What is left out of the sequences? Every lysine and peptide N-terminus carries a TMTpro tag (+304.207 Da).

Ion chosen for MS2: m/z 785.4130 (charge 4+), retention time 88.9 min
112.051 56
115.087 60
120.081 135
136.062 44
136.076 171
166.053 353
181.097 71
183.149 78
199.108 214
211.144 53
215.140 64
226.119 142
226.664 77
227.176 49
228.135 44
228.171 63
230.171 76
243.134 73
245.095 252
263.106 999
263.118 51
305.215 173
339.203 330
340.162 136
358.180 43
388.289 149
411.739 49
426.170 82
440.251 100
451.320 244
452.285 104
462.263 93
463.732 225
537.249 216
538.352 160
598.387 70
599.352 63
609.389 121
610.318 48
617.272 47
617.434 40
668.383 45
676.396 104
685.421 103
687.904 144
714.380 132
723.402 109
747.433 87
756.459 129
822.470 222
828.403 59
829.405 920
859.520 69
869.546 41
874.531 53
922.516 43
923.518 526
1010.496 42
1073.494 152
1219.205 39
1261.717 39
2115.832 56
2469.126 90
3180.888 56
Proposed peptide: FFDDPM[+15.9949]LLELAKQDVVLNYPM[+15.9949], probability 90%
Chemical formula: C132[13C]14H226N26[15N]4O41S2; Precursor mass error: -2.7 ppm; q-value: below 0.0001; Protein: 116 kDa U5 small nuclear ribonucleoprotein component (EFTUD2, Q15029); Stretches of unproven order: P5-M6, L7-N18
Peak annotations: {"y1 +M[+15.9949]": 166.053, "y2 +P": 263.106, "y3 +Y": 426.170, "b1 +F": 452.285, "b2 +F": 599.352, "b3 +D": 714.380, "b4 +D": 829.405, "b6 +PM[+15.9949]": 1073.494, "y2-CH4SO": 199.108, "y2-H2O": 245.095, "internal-PM[+15.9949]L": 358.180, "internal-LAK": 617.434, "internal-KQD": 676.396, "internal-AKQD": 747.433, "imm(F)": 120.081, "imm(Y)": 136.076, "tag ion": 305.215}

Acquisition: The sample under study is from Homo sapiens. Sample conditions: strain: LNCaP; material: nuclear lysate. The peptides result from digestion with trypsin. Spectra were recorded on Orbitrap Exploris 480 using HCD fragmentation.